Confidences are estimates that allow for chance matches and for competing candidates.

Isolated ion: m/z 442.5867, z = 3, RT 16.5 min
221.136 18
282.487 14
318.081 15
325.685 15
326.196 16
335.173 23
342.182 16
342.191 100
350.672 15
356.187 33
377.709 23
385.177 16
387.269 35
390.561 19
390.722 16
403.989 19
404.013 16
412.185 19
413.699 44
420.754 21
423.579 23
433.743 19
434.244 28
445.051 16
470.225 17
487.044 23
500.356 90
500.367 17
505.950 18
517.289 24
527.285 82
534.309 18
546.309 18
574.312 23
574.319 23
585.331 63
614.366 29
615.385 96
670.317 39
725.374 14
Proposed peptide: GVFRGGHDILVR (99%)
Mods: none; Elemental formula: C59H96N20O15; Precursor error: +1.4 ppm; Explained intensity: 38%; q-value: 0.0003; From protein: Coatomer subunit gamma-1 (Copg1, Q9QZE5); Location: 832-843
Peak annotations:
221.136 18 unknown
282.487 14 unknown
318.081 15 unknown
325.685 15 unknown
326.196 16 unknown
335.173 23 unknown
342.182 16 unknown
342.191 100 unknown
350.672 15 unknown
356.187 33 b7++
377.709 23 unknown
385.177 16 unknown
387.269 35 y3
390.561 19 unknown
390.722 16 unknown
403.989 19 unknown
404.013 16 unknown
412.185 19 unknown
413.699 44 b8++
420.754 21 unknown
423.579 23 y11+++
433.743 19 y8++
434.244 28 unknown
445.051 16 unknown
470.225 17 unknown
487.044 23 unknown
500.356 90 y4
500.367 17 unknown
505.950 18 unknown
517.289 24 b5
527.285 82 unknown
534.309 18 unknown
546.309 18 unknown
574.312 23 b6
574.319 23 unknown
585.331 63 y10++
614.366 29 unknown
615.385 96 y5
670.317 39 unknown
725.374 14 unknown

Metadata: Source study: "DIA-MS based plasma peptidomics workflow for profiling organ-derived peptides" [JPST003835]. Derived from Mus musculus. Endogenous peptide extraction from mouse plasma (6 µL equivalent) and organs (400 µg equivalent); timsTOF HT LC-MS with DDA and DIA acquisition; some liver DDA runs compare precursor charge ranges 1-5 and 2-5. Keep in mind that nobody digested this sample with a protease before measuring it. The instrument in this experiment was timsTOF HT.